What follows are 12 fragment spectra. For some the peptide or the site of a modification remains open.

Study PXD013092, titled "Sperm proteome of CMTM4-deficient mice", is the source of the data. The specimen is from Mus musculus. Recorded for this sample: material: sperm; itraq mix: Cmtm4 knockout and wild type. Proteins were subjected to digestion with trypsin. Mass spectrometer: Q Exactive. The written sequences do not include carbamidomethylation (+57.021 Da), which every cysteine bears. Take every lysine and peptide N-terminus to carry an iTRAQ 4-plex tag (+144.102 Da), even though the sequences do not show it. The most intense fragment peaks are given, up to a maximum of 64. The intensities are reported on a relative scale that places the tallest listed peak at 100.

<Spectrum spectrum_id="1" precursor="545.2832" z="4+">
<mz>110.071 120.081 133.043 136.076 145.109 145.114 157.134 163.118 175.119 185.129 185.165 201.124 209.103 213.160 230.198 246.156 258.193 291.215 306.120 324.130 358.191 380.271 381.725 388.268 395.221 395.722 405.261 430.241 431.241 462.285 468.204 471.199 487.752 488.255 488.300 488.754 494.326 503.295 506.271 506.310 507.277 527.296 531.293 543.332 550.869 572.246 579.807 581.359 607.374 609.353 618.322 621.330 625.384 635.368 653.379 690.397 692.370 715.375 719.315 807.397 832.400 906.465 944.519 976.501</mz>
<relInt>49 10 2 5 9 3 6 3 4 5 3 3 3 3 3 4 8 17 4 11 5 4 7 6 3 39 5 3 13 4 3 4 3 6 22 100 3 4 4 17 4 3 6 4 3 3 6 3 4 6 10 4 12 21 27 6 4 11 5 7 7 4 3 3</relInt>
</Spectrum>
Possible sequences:
1. LFTFHADICTLPDT(-h2o)EK (50%)
2. LFTFHADICTLPDTE(-h2o)K (20%)
3. LFTFHADICTLPD(-h2o)TEK (20%)
The peaks do not settle the modification site.
Precursor neutral mass: 2177.104 Da
Assigned peaks, assuming the first: 110.071 immonium H | 120.081 immonium F | 133.043 immonium C(cam) | 145.109 cleaved tag | 209.103 HA internal | 230.198 a1+ | 258.193 b1+ | 291.215 y1+ | 324.130 HAD internal | 358.191 y5++ | 395.722 b5++ | 405.261 b2+ | 431.241 b6++ | 471.199 FHAD internal | 488.255 ICTL internal | 488.300 b3-H2O+ | 488.754 b7++ | 503.295 y3+ | 506.310 b3+ | 618.322 y4+ | 625.384 a4+ | 635.368 b4-H2O+ | 653.379 b4+ | 715.375 y5+ | 976.501 b7+

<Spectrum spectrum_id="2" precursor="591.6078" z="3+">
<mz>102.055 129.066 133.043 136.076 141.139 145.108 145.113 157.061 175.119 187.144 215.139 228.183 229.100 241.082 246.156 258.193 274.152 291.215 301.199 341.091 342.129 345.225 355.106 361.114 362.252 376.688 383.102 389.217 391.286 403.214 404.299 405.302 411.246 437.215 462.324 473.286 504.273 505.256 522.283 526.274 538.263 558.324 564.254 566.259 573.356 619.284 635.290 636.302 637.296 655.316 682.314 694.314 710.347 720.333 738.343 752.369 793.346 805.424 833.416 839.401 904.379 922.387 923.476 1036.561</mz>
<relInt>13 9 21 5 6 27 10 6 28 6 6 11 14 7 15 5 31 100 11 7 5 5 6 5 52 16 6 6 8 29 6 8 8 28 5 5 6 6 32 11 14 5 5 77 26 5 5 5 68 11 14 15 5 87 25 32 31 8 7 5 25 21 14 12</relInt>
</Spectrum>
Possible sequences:
1. EYEATLEE(-h2o)CCAK (70%)
2. EYEATLE(-h2o)ECCAK (20%)
The peaks do not settle the modification site.
Precursor neutral mass: 1771.802 Da
Assigned peaks, assuming the first: 102.055 immonium E | 133.043 immonium C(cam) | 136.076 immonium Y | 145.108 cleaved tag | 187.144 TL-CO internal | 215.139 TL internal | 241.082 EE(-h2o) internal | 246.156 a1+ | 274.152 b1+ | 291.215 y1+ | 345.225 y2-NH3+ | 362.252 y2+ | 437.215 b2+ | 504.273 y3-H2O+ | 505.256 y3-NH3+ | 522.283 y3+ | 538.263 a3+ | 566.259 b3+ | 619.284 b4-H2O+ | 637.296 b4+ | 682.314 y4+ | 710.347 a5+ | 720.333 b5-H2O+ | 738.343 b5+ | 793.346 y5+ | 833.416 b6-H2O+ | 904.379 y6-H2O+ | 922.387 y6+

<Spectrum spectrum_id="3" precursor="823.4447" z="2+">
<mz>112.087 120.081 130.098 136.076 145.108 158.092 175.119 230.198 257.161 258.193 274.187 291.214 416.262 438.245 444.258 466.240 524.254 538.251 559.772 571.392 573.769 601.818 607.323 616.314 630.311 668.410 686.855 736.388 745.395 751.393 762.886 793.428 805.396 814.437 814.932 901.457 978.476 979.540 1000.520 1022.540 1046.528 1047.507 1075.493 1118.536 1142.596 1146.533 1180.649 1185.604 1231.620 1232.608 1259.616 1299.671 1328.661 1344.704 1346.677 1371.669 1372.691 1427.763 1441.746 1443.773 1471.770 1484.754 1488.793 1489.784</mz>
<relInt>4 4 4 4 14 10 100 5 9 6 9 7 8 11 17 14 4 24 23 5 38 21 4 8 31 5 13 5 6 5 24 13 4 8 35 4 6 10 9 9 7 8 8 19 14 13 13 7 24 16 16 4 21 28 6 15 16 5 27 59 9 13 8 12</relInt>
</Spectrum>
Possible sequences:
1. LGEYGFQNAILVR plus a sodium ion in place of a proton (+21.982 Da), site not determined (45%)
2. LGEYGFQNALIVR plus a sodium ion in place of a proton (+21.982 Da), site not determined (45%)
The sequence fits with Ile and with Leu.
Precursor neutral mass: 1644.875 Da
Assigned peaks, assuming the first: 112.087 immonium R-NH3 | 120.081 immonium F | 136.076 immonium Y | 145.108 cleaved tag | 158.092 y1-NH3+ | 175.119 y1+ | 230.198 a1+ | 257.161 y2-NH3+ | 258.193 b1+ | 274.187 y2+ | 438.245 a3+ | 466.240 b3+ | 571.392 y5+ | 668.410 y6-NH3+ | 814.437 p-H2O++ | 814.932 p-NH3++ | 1075.493 b8+ | 1118.536 a9+ | 1146.533 b9+ | 1180.649 y10+ | 1231.620 a10+ | 1259.616 b10+ | 1344.704 a11+ | 1371.669 y12-NH3+ | 1372.691 b11+ | 1443.773 a12+ | 1471.770 b12+

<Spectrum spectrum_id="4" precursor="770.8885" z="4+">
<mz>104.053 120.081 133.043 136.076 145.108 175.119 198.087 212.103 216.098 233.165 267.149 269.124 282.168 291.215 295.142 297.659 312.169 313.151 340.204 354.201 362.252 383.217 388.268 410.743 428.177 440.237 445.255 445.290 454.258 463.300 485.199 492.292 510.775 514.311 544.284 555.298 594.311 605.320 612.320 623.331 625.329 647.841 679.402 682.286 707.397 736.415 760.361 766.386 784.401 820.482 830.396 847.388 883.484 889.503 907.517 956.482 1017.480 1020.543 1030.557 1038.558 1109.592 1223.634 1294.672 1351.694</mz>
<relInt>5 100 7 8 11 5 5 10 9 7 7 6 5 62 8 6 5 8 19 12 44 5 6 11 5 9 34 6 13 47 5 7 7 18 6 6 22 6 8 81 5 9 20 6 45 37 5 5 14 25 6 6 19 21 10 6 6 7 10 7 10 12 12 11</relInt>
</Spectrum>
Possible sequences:
1. HTGPGILSMANAGPNTNGSQFFICTAK with an M+1 precursor (80%)
2. HTGPGILSMANAGPNTN(deam)GSQFFICTAK (15%)
Deamidation and a 13C precursor both add about 1 Da.
Precursor neutral mass: 3079.525 Da (M+1 peak)
Assigned peaks, assuming the first: 104.053 immonium M | 120.081 immonium F | 133.043 immonium C(cam) | 145.108 cleaved tag | 198.087 NT-H2O internal | 212.103 PN internal | 216.098 NT internal | 267.149 FF-CO internal | 269.124 GPN internal | 282.168 b1+ | 291.215 y1+ | 295.142 FF internal | 297.659 b5++ | 312.169 y4++ | 313.151 PNT internal | 354.201 b6++ | 362.252 y2+ | 383.217 b2+ | 410.743 b7++ | 440.237 b3+ | 445.255 b8-H2O++ | 445.290 y3-H2O+ | 454.258 b8++ | 463.300 y3+ | 510.775 b9-H2O++ | 555.298 b10++ | 594.311 b5+ | 605.320 y4-H2O+ | 612.320 b11++ | 623.331 y4+ | 647.841 b12++ | 679.402 a6+ | 707.397 b6+ | 736.415 y5+ | 766.386 p-NH3++++ | 820.482 b7+ | 883.484 y6+ | 889.503 b8-H2O+ | 907.517 b8+ | 1020.543 b9-H2O+ | 1030.557 y7+ | 1038.558 b9+ | 1109.592 b10+ | 1223.634 b11+ | 1294.672 b12+ | 1351.694 b13+

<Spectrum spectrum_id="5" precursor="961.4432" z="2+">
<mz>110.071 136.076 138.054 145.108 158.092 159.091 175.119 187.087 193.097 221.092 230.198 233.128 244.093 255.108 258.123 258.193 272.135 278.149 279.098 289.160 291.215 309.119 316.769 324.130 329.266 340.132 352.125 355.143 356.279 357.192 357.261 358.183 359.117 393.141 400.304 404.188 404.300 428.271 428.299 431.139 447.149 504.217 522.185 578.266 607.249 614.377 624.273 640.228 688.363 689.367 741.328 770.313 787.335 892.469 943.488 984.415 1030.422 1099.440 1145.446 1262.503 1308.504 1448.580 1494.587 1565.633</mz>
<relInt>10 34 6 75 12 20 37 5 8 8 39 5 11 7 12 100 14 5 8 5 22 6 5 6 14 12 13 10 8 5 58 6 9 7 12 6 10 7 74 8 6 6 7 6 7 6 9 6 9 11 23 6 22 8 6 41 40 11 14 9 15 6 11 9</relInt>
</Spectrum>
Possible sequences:
1. LVAWYDNEYGYS(fo)NR (90%)
Precursor error: -2.4 ppm
Precursor neutral mass: 1920.872 Da
Assigned peaks: 136.076 immonium Y | 145.108 cleaved tag | 158.092 y1-NH3+ | 159.091 immonium W | 175.119 y1+ | 193.097 YG-CO internal | 221.092 YG internal | 230.198 a1+ | 244.093 NE internal | 258.123 AW internal | 258.193 b1+ | 272.135 y2-NH3+ | 279.098 YD internal | 289.160 y2+ | 329.266 a2+ | 357.192 VAW internal | 357.261 b2+ | 359.117 DNE internal | 393.141 YDN internal | 400.304 a3+ | 404.188 y3+ | 428.299 b3+ | 522.185 YDNE internal | 607.249 y5-NH3+ | 614.377 b4+ | 624.273 y5+ | 770.313 y6-NH3+ | 787.335 y6+ | 892.469 b6+ | 1030.422 y8+ | 1145.446 y9+ | 1308.504 y10+ | 1494.587 y11+ | 1565.633 y12+

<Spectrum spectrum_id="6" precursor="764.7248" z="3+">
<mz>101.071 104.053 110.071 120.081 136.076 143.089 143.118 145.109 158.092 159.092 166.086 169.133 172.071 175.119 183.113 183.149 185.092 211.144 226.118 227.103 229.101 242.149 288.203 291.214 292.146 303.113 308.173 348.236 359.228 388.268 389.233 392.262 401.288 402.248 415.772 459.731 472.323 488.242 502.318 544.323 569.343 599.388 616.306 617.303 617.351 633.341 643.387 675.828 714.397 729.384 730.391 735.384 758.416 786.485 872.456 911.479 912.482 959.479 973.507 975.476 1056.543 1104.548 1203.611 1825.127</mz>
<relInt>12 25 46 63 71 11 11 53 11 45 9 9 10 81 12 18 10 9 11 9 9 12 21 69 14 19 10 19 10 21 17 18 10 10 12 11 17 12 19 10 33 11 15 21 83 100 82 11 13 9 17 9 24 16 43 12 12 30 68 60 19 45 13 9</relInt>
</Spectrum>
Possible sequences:
1. MLLDPM(ox)GGIVMTNDGNAILR with an M+1 precursor (90%)
2. MLLDP(ox)MGGIVMTNDGNAILR with an M+1 precursor (10%)
The peaks do not settle the modification site.
Precursor neutral mass: 2291.153 Da (M+1 peak)
Assigned peaks, assuming the first: 104.053 immonium M | 145.109 cleaved tag | 158.092 y1-NH3+ | 172.071 GN internal | 175.119 y1+ | 288.203 y2+ | 389.233 b2+ | 401.288 y3+ | 472.323 y4+ | 502.318 b3+ | 569.343 y5-NH3+ | 617.351 b4+ | 643.387 y6+ | 714.397 b5+ | 758.416 y7+ | 872.456 y8+ | 911.479 b8-CH4SO+ | 912.482 b8-CH4SO+ iso1 | 973.507 y9+ | 975.476 b8+ | 1104.548 y10+ | 1203.611 y11+

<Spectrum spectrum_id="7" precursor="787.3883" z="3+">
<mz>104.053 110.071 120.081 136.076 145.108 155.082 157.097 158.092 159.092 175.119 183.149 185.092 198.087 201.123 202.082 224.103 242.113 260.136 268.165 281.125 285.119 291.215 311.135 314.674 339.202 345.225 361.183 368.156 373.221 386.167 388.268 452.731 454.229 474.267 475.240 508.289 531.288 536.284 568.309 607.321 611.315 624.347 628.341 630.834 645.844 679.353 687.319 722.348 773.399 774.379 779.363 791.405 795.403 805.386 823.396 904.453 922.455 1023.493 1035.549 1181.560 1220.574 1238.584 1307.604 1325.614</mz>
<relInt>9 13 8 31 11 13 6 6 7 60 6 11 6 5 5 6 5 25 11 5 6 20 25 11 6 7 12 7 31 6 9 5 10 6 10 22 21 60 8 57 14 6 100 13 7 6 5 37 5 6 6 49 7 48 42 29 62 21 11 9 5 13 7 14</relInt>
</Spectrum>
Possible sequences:
1. DLYAN(deam)TVLSGGTTMYPGIADR (50%)
2. DLYAN(deam)TVLSGGTTMYPGLADR (50%)
The sequence fits with Ile and with Leu.
Precursor neutral mass: 2359.143 Da
Assigned peaks, assuming the first: 104.053 immonium M | 136.076 immonium Y | 145.108 cleaved tag | 155.082 PG internal | 158.092 y1-NH3+ | 175.119 y1+ | 201.123 TV internal | 202.082 SGG internal | 260.136 b1+ | 268.165 PGI internal | 314.674 y6++ | 339.202 PGIA internal | 345.225 a2+ | 361.183 y3+ | 373.221 b2+ | 454.229 PGIAD internal | 474.267 y4+ | 508.289 a3+ | 531.288 y5+ | 536.284 b3+ | 607.321 b4+ | 611.315 y6-NH3+ | 628.341 y6+ | 722.348 b5+ | 773.399 y7-H2O+ | 774.379 y7-NH3+ | 791.405 y7+ | 795.403 a6+ | 805.386 b6-H2O+ | 823.396 b6+ | 904.453 b7-H2O+ | 1023.493 y9+ | 1035.549 b8+ | 1181.560 y11+ | 1220.574 y12-H2O+ | 1238.584 y12+ | 1307.604 y13-H2O+ | 1325.614 y13+

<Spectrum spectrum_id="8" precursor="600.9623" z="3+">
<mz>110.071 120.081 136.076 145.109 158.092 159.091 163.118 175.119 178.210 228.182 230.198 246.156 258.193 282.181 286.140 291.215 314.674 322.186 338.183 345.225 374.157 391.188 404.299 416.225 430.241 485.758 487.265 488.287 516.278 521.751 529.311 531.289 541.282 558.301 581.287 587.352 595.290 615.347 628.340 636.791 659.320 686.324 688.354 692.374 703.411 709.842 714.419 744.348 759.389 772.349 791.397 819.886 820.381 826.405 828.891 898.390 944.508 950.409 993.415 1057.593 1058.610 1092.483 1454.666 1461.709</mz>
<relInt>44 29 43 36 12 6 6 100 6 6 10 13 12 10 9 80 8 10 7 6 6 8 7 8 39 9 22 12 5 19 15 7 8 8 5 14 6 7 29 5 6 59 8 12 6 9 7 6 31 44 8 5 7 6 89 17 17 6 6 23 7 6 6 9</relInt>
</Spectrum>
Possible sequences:
1. LGDVYVNDAFGTAHR, carrying a sodium ion in place of a proton (+21.982 Da) at an undetermined site (90%)
Precursor neutral mass: 1799.865 Da
Assigned peaks: 110.071 immonium H | 120.081 immonium F | 136.076 immonium Y | 145.109 cleaved tag | 158.092 y1-NH3+ | 175.119 y1+ | 230.198 a1+ | 258.193 b1+ | 430.241 b3+ | 529.311 b4+ | 541.282 y5+ | 595.290 p-NH3+++ | 636.791 y11++ | 686.324 y12++ | 688.354 y6+ | 692.374 b5+ | 759.389 y7+ | 772.349 y14++ | 993.415 y9-NH3+ | 1092.483 y10-NH3+

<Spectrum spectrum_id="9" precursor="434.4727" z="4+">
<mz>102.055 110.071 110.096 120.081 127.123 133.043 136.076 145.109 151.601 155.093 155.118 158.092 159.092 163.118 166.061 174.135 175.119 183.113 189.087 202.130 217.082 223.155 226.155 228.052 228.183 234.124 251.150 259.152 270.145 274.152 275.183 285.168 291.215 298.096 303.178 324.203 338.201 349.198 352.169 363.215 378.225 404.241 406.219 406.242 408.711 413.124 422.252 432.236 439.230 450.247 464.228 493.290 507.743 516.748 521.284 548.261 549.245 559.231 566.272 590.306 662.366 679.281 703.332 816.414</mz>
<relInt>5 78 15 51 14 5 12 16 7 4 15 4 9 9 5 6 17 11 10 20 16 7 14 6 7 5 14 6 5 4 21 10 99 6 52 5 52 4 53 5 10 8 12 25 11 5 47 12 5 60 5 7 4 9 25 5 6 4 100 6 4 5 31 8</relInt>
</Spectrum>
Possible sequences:
1. GTFAS(-h2o)LSELHCDK (45%)
2. GTFASLSE(-h2o)LHCDK (30%)
3. GTFASLS(-h2o)ELHCDK (10%)
The peaks do not settle the modification site.
Precursor neutral mass: 1733.862 Da
Assigned peaks, assuming the first: 102.055 immonium E | 110.071 immonium H | 120.081 immonium F | 133.043 immonium C(cam) | 145.109 cleaved tag | 155.118 S(-h2o)L-CO internal | 174.135 a1+ | 183.113 S(-h2o)L internal | 189.087 SE-CO internal | 202.130 b1+ | 217.082 SE internal | 223.155 LH-CO internal | 251.150 LH internal | 270.145 S(-h2o)LS internal | 275.183 a2+ | 285.168 b2-H2O+ | 291.215 y1+ | 298.096 HC internal | 303.178 b2+ | 352.169 y4++ | 406.242 y2+ | 408.711 y5++ | 413.124 HCD internal | 422.252 a3+ | 432.236 b3-H2O+ | 450.247 b3+ | 464.228 y6-H2O++ | 493.290 a4+ | 507.743 y7-H2O++ | 516.748 y7++ | 521.284 b4+ | 548.261 y3-H2O+ | 549.245 y3-NH3+ | 566.272 y3+ | 590.306 b5+ | 703.332 y4+ | 816.414 y5+

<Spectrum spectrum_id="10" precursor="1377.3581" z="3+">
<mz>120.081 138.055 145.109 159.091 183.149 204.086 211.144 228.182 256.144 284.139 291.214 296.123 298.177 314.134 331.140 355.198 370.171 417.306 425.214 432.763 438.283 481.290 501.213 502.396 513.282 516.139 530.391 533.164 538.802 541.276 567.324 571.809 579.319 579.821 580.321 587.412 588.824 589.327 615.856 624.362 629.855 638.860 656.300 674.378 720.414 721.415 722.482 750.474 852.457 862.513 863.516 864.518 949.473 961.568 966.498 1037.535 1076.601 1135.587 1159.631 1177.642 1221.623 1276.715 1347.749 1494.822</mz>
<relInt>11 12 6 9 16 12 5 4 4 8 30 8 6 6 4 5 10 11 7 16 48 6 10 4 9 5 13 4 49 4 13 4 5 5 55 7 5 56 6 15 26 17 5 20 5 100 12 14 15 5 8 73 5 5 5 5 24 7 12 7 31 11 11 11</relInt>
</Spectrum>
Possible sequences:
1. KIGYNPDTVAFVPISGWN(deam)GDNMLEPSANMPWFK with an M+1 precursor (70%)
2. KIGYNPDTVAFVPISGWNGDN(deam)MLEPSANMPWFK with an M+1 precursor (10%)
3. KIGYNPDTVAFVPISGWNGDNMLEPSANMPWFK with an M+2 precursor (10%)
Deamidation and a 13C precursor both add about 1 Da.
Precursor neutral mass: 4129.052 Da (M+1 peak)
Assigned peaks, assuming the first: 120.081 immonium F | 145.109 cleaved tag | 159.091 immonium W | 183.149 PI-CO internal | 211.144 PI internal | 256.144 PW-CO internal | 284.139 PW internal | 291.214 y1+ | 296.123 PDT-H2O internal | 298.177 PIS internal | 314.134 PDT internal | 331.140 SGW internal | 355.198 PISG internal | 370.171 PSAN internal | 417.306 b1+ | 432.763 b5++ | 438.283 y2+ | 481.290 b6++ | 501.213 PSANM internal | 502.396 a2+ | 530.391 b2+ | 538.802 b7++ | 541.276 PISGW internal | 580.321 b8-H2O++ | 587.412 b3+ | 589.327 b8++ | 624.362 y3+ | 629.855 b9-H2O++ | 638.860 b9++ | 656.300 PISGWN(deam) internal | 674.378 b10++ | 721.415 y4+ | 722.482 a4+ | 750.474 b4+ | 852.457 y5+ | 864.518 b5+ | 949.473 y6-NH3+ | 961.568 b6+ | 966.498 y6+ | 1037.535 y7+ | 1076.601 b7+ | 1159.631 b8-H2O+ | 1177.642 b8+ | 1221.623 y9+ | 1276.715 b9+ | 1347.749 b10+ | 1494.822 b11+

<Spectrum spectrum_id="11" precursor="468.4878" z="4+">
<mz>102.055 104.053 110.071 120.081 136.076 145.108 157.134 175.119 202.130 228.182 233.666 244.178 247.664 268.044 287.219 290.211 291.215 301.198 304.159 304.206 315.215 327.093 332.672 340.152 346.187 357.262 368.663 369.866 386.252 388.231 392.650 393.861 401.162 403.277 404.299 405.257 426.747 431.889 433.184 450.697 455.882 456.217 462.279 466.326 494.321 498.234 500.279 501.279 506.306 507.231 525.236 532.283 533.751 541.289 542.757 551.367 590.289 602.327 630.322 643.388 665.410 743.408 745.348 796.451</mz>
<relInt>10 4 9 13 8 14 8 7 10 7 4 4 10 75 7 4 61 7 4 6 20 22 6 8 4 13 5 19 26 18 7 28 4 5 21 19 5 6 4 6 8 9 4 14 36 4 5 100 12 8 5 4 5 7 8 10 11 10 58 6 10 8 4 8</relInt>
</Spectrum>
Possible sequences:
1. GLADELALVDADTNK with a calcium ion in place of two protons (+37.947 Da) (unlocalised) (90%)
Precursor neutral mass: 1869.922 Da
Assigned peaks: 102.055 immonium E | 145.108 cleaved tag | 202.130 b1+ | 287.219 a2+ | 291.215 y1+ | 315.215 b2+ | 386.252 b3+ | 388.231 y2-NH3+ | 405.257 y2+ | 501.279 b4+ | 506.306 y3+ | 602.327 a5+ | 630.322 b5+ | 743.408 b6+

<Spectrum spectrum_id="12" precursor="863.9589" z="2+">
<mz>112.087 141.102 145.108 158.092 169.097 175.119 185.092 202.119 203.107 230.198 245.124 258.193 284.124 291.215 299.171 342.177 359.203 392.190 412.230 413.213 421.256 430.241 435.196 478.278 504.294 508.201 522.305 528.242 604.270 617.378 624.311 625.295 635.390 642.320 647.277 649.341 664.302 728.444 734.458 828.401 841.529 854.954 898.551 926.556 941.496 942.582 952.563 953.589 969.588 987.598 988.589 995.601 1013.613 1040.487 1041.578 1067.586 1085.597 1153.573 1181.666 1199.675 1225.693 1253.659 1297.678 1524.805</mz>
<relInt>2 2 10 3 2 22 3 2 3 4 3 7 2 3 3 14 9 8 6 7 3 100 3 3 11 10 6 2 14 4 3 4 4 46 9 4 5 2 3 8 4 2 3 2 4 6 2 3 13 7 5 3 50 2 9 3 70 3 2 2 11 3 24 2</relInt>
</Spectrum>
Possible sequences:
1. LYTLVLTDPDAPSR + a sodium ion in place of a proton (+21.982 Da) (site open) (90%)
Precursor neutral mass: 1725.903 Da
Assigned peaks: 112.087 immonium R-NH3 | 141.102 AP-CO internal | 145.108 cleaved tag | 158.092 y1-NH3+ | 169.097 AP internal | 175.119 y1+ | 185.092 PS internal | 230.198 a1+ | 245.124 y2-NH3+ | 258.193 b1+ | 284.124 PDA internal | 342.177 y3-NH3+ | 359.203 y3+ | 412.230 y4-H2O+ | 413.213 y4-NH3+ | 421.256 b2+ | 430.241 y4+ | 504.294 b3-H2O+ | 522.305 b3+ | 528.242 y5-NH3+ | 617.378 b4-H2O+ | 624.311 y6-H2O+ | 625.295 y6-NH3+ | 635.390 b4+ | 642.320 y6+ | 734.458 b5+ | 854.954 p-H2O++ | 1067.586 b8-H2O+ | 1085.597 b8+ | 1297.678 b10+